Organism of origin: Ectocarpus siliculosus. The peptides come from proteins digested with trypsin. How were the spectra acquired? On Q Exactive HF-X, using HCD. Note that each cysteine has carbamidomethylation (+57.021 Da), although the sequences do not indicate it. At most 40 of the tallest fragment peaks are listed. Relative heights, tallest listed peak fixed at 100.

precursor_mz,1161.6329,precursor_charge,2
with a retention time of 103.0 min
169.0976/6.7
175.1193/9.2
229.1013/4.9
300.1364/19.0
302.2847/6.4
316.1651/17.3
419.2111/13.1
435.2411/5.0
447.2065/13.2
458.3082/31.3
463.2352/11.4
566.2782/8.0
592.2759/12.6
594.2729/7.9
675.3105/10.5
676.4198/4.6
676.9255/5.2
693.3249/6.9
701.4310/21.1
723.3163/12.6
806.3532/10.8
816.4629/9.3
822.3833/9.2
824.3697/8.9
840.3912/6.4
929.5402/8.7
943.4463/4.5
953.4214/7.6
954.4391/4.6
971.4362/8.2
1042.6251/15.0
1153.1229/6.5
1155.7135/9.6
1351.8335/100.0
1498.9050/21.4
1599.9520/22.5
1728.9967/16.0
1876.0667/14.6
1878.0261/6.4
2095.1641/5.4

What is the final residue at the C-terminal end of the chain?
Arginine, i.e. R.

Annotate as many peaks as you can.
175.1193 (y1 +R), 458.3082 (y4 +GII), 701.4310 (y6 +KD), 816.4629 (y7 +D), 929.5402 (y8 +I), 1042.6251 (y9 +L), 1155.7135 (y10 +I), 1351.8335 (y12 +PV), 676.4198 (y12^2), 1498.9050 (y13 +F), 1599.9520 (y14 +T), 1728.9967 (y15 +E), 1876.0667 (y16 +F), 229.1013 (b2 +MP), 300.1364 (b3 +A), 447.2065 (b4 +F), 594.2729 (b5 +F), 723.3163 (b6 +E), 824.3697 (b7 +T), 971.4362 (b8 +F), 806.3532 (b7-18), 953.4214 (b8-18), 419.2111 (a4), 566.2782 (a5), 943.4463 (a8), 1153.1229 (precursor-17^2), 169.0976 (internal PA), 316.1651 (internal PAF), 463.2352 (internal PAFF), 592.2759 (internal PAFFE), 693.3249 (internal PAFFET), 676.9255 (y12^2 isotope)

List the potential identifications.
MPAFFETFPVILIDKDGIIR
Match probability: 99%
Close rivals: none in contention

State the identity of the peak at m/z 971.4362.
The ion b8 accounts for m/z 971.4362: the first 8 residues (MPAFFETF), charge 1+.

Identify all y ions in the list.
y1, y4, y6, y7, y8, y9, y10, y12, y13, y14, y15 and y16.